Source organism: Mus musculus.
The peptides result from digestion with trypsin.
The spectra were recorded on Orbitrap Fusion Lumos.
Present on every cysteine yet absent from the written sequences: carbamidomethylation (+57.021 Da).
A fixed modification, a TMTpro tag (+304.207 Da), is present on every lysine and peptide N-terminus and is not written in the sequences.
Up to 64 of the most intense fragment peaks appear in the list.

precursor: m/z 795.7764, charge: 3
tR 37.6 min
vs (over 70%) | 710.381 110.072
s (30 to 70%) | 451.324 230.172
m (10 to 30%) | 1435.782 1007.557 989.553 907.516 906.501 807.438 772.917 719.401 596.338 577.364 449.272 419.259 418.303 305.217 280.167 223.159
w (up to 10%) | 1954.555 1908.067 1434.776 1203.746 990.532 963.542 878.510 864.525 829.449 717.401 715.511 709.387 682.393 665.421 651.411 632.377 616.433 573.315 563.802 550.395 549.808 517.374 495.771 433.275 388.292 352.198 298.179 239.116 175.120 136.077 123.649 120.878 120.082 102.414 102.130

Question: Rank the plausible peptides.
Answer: GSFNPVTHIYTAQDVK
Confidence in the match: 99%
Other possibilities: none

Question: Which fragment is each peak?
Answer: 451.324 [y1], 550.395 [y2], 665.421 [y3], 864.525 [y5], 449.272 [b2], 596.338 [b3], 710.381 [b4], 807.438 [b5], 906.501 [b6], 1007.557 [b7], 989.553 [b7-H2O], 990.532 [b7-NH3], 563.802 [b8-H2O++], 682.393 [a4], 878.510 [a6], 239.116 [int. TH], 280.167 [int. PVT-H2O], 298.179 [int. PVT], 352.198 [int. THI], 110.072 [imm(H)], 120.082 [imm(F)], 136.077 [imm(Y)], 305.217 [whole tag]